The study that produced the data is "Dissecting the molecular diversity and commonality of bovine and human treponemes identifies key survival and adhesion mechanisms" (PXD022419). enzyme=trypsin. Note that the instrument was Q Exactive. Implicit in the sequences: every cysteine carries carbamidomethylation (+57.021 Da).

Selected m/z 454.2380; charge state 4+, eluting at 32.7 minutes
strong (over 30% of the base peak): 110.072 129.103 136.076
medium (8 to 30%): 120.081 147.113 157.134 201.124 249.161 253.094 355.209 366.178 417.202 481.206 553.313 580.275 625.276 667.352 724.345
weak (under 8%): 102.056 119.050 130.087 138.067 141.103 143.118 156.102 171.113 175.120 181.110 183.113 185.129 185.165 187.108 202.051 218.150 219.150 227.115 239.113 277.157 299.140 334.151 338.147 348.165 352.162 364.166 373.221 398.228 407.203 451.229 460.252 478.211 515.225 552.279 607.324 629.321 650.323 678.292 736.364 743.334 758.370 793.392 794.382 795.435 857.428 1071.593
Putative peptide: DIHDVYYIKNPTHAK
Estimated confidence: 75%
Alternative assignments: DIHDVYYLKNPTHAK, 25%
Fragment ions (top candidate): 110.072 = imm(H), 129.103 = y1-H2O, 130.087 = y1-NH3, 136.076 = imm(Y), 147.113 = y1, 201.124 = a2, 218.150 = y2, 239.113 = internal TH, 253.094 = internal HD, 277.157 = y5++, 348.165 = b3-H2O, 352.162 = internal HDV, 355.209 = y3, 366.178 = b3, 398.228 = y7++, 407.203 = internal PTHA, 481.206 = b4, 515.225 = internal HDVY, 552.279 = a5, 553.313 = y5, 580.275 = b5, 650.323 = y6-NH3, 667.352 = y6, 743.334 = b6, 795.435 = y7, 1071.593 = y9
Looks chimeric with: LGEFSPTR, charge 2, m/z 453.74; its peaks: 171.113 = b2, 175.120 = y1, 373.221 = y3, 460.252 = y4, 607.324 = y5, 736.364 = y6